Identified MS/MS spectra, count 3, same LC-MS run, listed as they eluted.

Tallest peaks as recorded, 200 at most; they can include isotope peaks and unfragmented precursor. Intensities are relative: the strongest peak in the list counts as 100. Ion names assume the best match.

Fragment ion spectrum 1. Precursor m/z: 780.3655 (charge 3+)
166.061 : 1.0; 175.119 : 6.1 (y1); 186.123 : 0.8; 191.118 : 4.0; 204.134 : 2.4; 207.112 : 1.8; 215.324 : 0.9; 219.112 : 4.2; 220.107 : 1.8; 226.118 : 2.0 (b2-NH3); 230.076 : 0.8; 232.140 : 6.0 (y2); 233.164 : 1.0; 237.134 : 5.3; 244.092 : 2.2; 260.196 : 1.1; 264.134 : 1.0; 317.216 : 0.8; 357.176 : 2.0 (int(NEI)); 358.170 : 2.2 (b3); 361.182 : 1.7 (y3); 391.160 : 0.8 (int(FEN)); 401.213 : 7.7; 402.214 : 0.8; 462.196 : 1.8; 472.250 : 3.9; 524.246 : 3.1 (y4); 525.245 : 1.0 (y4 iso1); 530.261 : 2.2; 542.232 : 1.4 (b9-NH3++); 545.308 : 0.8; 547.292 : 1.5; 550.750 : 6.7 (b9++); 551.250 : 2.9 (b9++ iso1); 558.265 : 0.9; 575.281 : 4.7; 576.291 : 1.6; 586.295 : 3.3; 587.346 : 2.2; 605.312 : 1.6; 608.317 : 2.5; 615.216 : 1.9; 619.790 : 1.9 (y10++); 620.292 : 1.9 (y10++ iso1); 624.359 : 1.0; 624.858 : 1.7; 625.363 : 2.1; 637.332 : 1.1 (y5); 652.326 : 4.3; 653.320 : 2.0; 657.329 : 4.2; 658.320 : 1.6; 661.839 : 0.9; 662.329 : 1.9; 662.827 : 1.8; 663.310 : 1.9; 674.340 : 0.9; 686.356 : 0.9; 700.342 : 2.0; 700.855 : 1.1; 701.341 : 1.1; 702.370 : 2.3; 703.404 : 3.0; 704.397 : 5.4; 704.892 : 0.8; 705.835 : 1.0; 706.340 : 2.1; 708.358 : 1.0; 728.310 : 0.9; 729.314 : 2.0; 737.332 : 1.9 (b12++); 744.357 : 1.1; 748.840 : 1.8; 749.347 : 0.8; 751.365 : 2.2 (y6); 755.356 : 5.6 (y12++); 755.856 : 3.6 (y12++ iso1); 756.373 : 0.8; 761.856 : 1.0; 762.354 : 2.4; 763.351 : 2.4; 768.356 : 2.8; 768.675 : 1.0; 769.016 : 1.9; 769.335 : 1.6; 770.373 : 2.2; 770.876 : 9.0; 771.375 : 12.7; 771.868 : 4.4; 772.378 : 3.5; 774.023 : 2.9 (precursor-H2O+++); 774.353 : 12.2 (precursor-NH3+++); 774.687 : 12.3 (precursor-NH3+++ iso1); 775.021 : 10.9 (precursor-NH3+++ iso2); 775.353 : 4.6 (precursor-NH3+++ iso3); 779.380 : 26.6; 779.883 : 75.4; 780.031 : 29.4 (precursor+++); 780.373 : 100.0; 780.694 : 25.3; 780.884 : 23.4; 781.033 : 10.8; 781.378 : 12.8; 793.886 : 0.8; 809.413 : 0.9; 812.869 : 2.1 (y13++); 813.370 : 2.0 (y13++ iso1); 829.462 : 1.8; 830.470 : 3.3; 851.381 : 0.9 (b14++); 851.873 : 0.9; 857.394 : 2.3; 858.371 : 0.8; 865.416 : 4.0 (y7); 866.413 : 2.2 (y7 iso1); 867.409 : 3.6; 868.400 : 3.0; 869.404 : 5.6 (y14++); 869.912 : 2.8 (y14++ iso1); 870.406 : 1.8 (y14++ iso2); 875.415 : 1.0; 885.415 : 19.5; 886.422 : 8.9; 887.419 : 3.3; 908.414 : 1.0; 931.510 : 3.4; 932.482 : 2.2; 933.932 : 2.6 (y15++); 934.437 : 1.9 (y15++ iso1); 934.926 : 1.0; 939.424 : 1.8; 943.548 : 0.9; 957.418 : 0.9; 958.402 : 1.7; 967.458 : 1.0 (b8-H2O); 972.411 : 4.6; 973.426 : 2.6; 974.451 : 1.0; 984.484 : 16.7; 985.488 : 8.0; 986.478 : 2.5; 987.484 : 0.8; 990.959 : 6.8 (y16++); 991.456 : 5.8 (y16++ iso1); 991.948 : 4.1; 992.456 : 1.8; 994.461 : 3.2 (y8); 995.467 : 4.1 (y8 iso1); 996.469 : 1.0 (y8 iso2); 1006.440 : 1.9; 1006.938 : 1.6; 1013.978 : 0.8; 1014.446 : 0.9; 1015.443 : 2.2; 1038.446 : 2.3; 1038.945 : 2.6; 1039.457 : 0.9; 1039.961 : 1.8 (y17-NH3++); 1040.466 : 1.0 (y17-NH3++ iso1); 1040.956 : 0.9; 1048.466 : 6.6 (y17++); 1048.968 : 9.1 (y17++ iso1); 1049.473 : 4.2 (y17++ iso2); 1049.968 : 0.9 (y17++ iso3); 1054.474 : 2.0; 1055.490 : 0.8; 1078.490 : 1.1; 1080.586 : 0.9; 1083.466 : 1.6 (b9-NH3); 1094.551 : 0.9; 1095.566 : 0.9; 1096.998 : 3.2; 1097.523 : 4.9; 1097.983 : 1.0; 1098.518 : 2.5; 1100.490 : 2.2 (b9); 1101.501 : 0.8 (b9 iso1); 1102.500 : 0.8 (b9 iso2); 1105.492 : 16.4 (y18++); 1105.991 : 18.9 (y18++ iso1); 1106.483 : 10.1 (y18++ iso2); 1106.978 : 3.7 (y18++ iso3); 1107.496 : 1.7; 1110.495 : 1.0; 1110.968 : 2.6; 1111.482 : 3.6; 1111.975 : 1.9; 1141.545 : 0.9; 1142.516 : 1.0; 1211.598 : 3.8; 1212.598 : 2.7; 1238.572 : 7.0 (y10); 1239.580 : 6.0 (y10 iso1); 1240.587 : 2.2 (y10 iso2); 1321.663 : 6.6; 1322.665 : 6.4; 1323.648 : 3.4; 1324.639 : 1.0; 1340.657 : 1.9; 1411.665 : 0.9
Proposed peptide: KNDNEIDRDPFENNLYEGR with an M+1 precursor - very high

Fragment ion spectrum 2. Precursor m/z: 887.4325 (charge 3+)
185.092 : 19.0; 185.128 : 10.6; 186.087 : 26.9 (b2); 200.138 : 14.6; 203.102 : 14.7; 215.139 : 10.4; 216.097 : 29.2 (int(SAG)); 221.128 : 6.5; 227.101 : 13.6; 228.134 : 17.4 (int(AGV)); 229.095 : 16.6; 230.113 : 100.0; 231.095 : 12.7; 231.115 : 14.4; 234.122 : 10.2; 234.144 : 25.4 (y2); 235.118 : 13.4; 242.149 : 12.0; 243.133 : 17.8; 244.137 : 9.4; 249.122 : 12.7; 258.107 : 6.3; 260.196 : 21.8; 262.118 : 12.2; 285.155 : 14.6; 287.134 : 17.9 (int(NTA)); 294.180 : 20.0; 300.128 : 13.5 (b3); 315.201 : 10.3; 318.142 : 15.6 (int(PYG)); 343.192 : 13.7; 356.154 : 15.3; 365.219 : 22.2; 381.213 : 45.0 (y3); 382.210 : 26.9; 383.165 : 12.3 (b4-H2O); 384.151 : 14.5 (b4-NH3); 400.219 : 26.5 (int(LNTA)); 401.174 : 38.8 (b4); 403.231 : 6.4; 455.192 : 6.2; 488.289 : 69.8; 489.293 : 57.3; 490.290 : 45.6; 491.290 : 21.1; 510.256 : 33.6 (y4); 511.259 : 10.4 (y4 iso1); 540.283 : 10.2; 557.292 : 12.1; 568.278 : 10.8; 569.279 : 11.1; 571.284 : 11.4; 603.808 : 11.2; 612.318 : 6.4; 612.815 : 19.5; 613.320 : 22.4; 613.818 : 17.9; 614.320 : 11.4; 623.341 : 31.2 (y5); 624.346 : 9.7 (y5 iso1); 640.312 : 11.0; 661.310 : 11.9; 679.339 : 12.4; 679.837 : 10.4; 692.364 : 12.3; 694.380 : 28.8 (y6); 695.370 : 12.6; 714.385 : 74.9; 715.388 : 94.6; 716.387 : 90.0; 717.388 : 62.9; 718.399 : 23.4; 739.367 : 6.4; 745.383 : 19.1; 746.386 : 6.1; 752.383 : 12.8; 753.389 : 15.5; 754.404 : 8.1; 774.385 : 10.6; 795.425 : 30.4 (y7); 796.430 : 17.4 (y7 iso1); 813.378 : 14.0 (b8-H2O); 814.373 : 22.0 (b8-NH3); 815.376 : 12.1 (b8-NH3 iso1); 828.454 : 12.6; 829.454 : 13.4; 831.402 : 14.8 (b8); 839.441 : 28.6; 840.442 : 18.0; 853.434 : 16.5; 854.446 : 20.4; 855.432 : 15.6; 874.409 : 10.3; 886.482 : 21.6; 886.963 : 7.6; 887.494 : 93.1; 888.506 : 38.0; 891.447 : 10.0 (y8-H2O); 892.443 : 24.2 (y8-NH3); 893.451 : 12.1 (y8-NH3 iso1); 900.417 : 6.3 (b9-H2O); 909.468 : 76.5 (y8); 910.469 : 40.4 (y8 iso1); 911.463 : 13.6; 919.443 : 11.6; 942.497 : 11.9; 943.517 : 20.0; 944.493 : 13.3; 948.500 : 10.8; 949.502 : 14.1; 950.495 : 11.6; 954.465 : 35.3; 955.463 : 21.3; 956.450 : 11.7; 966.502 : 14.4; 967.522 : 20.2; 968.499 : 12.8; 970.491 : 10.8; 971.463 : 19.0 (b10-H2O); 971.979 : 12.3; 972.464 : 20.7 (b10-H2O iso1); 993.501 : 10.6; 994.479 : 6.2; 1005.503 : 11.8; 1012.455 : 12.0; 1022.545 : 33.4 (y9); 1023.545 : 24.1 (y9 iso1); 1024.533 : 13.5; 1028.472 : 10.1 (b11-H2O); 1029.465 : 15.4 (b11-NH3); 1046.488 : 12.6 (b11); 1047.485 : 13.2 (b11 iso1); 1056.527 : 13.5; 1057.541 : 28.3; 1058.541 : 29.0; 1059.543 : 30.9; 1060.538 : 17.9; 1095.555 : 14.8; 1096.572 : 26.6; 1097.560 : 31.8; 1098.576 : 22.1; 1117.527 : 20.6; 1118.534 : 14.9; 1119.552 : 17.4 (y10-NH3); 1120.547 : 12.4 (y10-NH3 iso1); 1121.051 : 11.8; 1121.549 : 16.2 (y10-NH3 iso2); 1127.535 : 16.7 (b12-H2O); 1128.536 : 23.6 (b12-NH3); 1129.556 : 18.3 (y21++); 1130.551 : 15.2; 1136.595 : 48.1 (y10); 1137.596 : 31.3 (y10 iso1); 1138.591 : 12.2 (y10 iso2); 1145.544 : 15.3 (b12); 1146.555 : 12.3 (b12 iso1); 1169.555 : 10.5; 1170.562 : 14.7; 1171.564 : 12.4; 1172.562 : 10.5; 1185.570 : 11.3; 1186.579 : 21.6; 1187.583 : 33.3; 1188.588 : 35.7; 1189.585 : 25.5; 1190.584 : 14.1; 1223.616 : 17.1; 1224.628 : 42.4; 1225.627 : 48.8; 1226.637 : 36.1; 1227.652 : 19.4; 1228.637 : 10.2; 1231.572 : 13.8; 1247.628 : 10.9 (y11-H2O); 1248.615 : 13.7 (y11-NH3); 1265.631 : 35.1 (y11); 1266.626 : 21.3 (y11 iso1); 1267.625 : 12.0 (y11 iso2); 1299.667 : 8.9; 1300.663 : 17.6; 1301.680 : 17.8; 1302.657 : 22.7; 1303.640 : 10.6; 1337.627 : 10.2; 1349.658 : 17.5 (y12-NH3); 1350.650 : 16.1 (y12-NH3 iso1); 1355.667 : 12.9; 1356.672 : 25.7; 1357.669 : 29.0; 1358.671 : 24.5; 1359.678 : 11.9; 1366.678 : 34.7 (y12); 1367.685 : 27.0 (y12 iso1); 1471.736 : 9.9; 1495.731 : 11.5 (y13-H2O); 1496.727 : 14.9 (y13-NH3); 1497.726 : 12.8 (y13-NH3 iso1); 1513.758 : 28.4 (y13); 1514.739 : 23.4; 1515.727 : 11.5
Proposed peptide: ANNTPYGLSAGVFTENLNTALEFSK with an M+2 precursor - high

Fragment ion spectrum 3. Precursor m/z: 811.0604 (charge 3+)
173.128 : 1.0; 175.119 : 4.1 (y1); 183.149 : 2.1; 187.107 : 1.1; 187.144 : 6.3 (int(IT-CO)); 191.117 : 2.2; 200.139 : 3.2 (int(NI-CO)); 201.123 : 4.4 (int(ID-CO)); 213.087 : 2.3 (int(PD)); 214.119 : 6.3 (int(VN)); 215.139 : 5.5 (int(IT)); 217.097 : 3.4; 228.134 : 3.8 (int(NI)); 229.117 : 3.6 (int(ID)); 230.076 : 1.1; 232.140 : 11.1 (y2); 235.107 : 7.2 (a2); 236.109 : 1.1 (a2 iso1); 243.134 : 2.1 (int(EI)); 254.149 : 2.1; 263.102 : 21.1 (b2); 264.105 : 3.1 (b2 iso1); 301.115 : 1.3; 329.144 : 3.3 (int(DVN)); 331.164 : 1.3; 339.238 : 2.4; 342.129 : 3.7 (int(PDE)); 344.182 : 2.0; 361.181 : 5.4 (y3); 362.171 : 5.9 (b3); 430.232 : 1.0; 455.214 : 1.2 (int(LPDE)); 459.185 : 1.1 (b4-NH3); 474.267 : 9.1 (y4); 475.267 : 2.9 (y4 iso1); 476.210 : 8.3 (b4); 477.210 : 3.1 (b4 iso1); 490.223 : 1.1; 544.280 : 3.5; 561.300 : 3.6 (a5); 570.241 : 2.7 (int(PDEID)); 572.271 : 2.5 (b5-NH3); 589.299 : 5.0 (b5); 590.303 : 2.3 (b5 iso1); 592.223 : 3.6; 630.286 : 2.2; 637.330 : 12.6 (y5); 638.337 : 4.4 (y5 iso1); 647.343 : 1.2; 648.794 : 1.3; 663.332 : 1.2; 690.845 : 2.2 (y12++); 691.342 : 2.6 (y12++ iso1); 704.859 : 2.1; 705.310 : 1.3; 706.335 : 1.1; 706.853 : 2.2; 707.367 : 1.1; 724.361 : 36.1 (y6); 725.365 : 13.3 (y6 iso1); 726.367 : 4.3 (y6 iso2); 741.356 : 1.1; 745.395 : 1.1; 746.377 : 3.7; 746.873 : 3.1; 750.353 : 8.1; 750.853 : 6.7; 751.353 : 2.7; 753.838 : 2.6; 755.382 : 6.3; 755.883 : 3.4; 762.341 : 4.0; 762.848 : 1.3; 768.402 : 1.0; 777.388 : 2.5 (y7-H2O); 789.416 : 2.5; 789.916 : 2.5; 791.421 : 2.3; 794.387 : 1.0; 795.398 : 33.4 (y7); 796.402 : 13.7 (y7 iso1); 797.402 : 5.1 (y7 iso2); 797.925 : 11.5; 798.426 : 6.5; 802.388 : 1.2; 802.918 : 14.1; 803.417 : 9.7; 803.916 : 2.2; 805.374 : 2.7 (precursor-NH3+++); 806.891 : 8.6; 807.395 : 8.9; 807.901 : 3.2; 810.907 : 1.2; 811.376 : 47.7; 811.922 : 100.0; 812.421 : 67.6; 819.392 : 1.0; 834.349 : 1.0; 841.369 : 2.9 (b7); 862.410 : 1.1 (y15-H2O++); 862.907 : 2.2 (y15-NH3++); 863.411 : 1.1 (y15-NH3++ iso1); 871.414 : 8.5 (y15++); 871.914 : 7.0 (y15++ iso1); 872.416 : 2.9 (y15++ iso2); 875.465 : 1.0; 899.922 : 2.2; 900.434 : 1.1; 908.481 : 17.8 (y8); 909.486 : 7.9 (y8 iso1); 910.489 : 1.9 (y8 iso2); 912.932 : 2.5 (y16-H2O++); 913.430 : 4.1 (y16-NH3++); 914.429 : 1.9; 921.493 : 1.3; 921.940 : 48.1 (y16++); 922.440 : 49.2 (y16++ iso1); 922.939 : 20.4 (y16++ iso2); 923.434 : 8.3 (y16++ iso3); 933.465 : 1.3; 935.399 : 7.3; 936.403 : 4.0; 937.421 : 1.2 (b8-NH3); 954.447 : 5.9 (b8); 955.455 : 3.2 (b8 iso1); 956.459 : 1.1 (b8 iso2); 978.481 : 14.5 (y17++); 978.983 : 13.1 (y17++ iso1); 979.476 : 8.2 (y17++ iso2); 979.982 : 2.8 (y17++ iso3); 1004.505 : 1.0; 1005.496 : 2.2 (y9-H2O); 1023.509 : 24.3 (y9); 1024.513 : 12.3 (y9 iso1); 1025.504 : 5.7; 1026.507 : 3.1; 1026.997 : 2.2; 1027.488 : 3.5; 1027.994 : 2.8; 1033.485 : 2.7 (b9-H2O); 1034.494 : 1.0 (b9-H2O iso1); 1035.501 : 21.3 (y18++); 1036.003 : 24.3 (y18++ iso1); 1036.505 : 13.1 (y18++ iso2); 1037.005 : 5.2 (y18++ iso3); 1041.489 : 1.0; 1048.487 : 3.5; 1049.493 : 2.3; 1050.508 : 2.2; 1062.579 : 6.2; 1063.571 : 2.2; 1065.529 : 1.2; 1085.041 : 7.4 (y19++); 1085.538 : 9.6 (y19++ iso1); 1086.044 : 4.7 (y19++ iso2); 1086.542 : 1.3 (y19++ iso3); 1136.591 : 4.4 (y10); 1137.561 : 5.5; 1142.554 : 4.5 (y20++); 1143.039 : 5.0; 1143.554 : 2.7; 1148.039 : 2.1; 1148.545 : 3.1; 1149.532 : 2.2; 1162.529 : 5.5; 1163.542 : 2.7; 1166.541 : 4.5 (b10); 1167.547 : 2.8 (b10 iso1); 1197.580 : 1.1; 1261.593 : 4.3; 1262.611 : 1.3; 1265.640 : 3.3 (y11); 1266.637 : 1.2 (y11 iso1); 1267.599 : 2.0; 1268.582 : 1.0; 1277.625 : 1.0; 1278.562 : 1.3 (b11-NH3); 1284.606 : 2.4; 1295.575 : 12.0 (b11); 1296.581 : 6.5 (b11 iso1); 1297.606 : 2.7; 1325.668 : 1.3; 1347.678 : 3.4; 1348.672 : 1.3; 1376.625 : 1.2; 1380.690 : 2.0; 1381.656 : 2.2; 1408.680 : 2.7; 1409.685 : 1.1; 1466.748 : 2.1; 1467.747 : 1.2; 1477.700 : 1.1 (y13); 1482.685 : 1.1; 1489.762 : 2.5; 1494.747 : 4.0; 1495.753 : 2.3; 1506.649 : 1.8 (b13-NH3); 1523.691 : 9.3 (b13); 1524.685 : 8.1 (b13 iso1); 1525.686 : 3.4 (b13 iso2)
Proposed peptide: FDVNITELPDEIDLASYIEGR with a sodium ion in place of a proton (+21.982 Da) (unlocalised) - high

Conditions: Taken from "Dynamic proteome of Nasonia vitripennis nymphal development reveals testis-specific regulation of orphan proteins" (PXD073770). The sample material stems from Nasonia vitripennis. The digesting enzyme was trypsin. Source instrument: Q Exactive HF.